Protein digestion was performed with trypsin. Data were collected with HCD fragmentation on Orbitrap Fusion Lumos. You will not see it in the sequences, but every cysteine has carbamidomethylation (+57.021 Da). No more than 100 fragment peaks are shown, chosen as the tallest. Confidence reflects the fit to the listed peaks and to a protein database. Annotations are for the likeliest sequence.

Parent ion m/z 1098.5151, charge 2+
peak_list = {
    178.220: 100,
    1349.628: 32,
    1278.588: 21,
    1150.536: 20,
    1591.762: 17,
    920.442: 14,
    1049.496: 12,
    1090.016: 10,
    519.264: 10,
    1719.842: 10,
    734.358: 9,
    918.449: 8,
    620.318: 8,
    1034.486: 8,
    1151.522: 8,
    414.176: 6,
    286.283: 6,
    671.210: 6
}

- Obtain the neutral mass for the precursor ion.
  2195.016 Da, i.e. (m/z − 1.00728) × 2.

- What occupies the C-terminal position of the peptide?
  R, arginine.

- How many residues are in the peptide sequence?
  19 residues.

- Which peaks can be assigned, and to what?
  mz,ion
519.264,y4
620.318,y5
734.358,y6
918.449,b9
920.442,y7
1034.486,y17^2
1049.496,y8
1090.016,parent-NH3^2
1150.536,y9
1278.588,y10
1349.628,y11
1591.762,y12
1719.842,y13

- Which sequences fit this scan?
  * GAGGSFQK[GG]AQTEWNTGTWR [0.99]

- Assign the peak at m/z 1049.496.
  The m/z 1049.496 peak is y8, meaning the last 8 residues (EWNTGTWR), charge 1+.

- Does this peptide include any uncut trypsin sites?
  The peptide contains none.